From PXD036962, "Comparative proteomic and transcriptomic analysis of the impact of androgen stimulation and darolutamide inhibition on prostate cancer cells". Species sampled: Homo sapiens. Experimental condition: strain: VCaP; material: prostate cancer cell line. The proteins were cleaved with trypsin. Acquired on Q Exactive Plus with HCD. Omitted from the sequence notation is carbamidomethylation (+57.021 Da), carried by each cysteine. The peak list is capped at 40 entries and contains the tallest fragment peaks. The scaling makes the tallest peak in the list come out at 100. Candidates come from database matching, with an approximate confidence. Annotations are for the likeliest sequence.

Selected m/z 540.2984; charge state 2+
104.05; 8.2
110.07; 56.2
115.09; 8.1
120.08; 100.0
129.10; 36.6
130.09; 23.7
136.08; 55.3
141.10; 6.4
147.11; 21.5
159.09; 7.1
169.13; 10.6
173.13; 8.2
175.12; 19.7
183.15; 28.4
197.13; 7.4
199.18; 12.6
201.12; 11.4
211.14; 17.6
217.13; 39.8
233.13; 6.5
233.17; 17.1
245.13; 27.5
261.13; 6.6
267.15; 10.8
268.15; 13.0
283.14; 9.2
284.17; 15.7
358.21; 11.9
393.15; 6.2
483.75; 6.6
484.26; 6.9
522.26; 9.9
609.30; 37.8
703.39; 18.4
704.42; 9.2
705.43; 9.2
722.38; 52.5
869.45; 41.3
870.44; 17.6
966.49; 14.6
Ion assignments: 175.12 -> y1 +R; 522.26 -> y4 +AFE; 609.30 -> y5 +S; 722.38 -> y6 +L; 869.45 -> y7 +F; 966.49 -> y8 +P; 483.75 -> y8^2; 211.14 -> b2 +LP; 358.21 -> b3 +F; 183.15 -> a2; 173.13 -> internal-LS-CO; 201.12 -> internal-LS; 217.13 -> internal-PF-CO; 245.13 -> internal-PF; 120.08 -> imm. F; 484.26 -> y8^2 M+1
Match: LPFLSAFER
Conf.: 99%
Other contenders: none found
Modifications: none | Elemental formula: C52H78N12O13 | Mass error: +1.0 ppm | Bonds covered: 6 of 8 | Observed mass: 1078.582 Da